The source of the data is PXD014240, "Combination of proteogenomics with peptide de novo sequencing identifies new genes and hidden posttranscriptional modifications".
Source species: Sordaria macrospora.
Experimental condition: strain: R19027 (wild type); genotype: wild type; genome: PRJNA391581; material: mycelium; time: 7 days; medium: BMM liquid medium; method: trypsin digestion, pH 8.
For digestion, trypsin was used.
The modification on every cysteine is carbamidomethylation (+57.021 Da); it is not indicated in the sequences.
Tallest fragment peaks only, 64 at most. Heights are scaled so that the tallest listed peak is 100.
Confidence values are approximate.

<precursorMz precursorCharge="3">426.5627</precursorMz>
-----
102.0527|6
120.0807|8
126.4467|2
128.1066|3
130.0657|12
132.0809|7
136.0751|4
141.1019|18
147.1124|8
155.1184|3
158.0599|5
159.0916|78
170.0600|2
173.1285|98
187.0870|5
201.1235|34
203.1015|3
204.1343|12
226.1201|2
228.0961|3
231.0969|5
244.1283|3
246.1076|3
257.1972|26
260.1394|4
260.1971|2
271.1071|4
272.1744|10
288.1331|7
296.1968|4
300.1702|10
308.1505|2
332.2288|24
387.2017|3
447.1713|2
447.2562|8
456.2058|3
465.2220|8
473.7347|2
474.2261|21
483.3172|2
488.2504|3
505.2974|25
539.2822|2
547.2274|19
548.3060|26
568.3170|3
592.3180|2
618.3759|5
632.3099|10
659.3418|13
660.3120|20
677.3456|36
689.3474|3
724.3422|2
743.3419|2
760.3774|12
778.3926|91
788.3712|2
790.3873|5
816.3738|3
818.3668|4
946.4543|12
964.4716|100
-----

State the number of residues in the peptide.
Number of residues: 11.

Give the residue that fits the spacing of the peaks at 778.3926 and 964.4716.
Between the peaks lies a gap of 186.0790, matching tryptophan (W), for which the residue mass is 186.0793.

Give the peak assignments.
y1 +K (147.1124), y2 +G (204.1343), y3 +K (332.2288), y4 +D (447.2562), y5 +T (548.3060), y6 +E (677.3456), y7 +T (778.3926), y8 +W (964.4716), y9 2+ +I (539.2822), b2 +IS (201.1235), b8 (946.4543), y6-H2O (659.3418), y7-H2O (760.3774), y8-H2O 2+ (473.7347), y8-NH3 2+ (474.2261), b3-H2O (296.1968), a2 (173.1285), internal TE-CO (203.1015), internal TE (231.0969), internal DK (244.1283), internal WT-CO (260.1394), internal IW-CO (272.1744), internal WT (288.1331), internal IW (300.1702), internal SIW (387.2017), internal TETD (447.1713), internal SIWT (488.2504), immonium W (159.0916)

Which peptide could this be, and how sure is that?
ISIWTETDKGK (prob. 99%)

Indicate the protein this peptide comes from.
J domain-containing protein (SMACR_07415, A0A8S8ZLT3), residues 283 to 293.

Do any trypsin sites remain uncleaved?
1, on the C-terminal side of K9.